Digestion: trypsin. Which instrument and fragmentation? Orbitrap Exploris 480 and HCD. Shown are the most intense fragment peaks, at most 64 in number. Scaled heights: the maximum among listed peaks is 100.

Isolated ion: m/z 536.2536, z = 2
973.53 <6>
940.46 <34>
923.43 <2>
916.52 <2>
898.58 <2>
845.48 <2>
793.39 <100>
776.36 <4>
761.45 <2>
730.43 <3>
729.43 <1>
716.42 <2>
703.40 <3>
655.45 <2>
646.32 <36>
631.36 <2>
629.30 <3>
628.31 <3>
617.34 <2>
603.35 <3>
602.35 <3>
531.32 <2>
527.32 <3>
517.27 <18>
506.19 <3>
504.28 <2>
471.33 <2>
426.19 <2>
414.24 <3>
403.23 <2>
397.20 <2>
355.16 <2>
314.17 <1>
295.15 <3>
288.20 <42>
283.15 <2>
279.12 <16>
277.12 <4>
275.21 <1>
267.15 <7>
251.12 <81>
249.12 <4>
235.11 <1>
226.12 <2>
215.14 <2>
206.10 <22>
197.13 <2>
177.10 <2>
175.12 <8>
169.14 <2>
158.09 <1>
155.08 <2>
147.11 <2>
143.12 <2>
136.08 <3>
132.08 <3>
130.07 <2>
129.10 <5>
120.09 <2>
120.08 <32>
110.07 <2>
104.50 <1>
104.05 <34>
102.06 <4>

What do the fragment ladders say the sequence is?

The precursor ion at m/z 536.2536 carries charge 2+, so its neutral mass is 1070.493 Da.

y series | from C-terminus | start H2O + H+ (19.018):
y1 175.12: +156.10 = R
y2 288.20: +113.08 = L/I
y3 403.23: +115.03 = D
y4 517.27: +114.04 = N
y5 646.32: +129.05 = E
y6 793.39: +147.07 = F
y7 940.46: +147.07 = F
The whole peptide (MH+) lies 131.04 above the last y ion, matching M

b fragments, read from the N-terminus, starting with one proton (1.007):
b2 279.12: +278.11 = possibly F + M (order not shown)
b3 426.19: +147.07 = F

The matching sequence is MFFENDIR, which has a calculated mass of 1070.486 Da. The ladders do not distinguish L from I.

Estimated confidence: 99%
What each peak is: 102.06 (E immonium), 104.05 (M immonium), 120.08 (F immonium), 158.09 (y1-NH3+), 175.12 (y1+), 249.12 (int. FE-CO), 251.12 (a2+), 267.15 (int. FF-CO), 277.12 (int. FE), 279.12 (b2+), 288.20 (y2+), 295.15 (int. FF), 397.20 (y6++), 403.23 (y3+), 426.19 (b3+), 506.19 (int. FEND), 517.27 (y4+), 628.31 (y5-H2O+), 629.30 (y5-NH3+), 646.32 (y5+), 776.36 (y6-NH3+), 793.39 (y6+), 923.43 (y7-NH3+), 940.46 (y7+)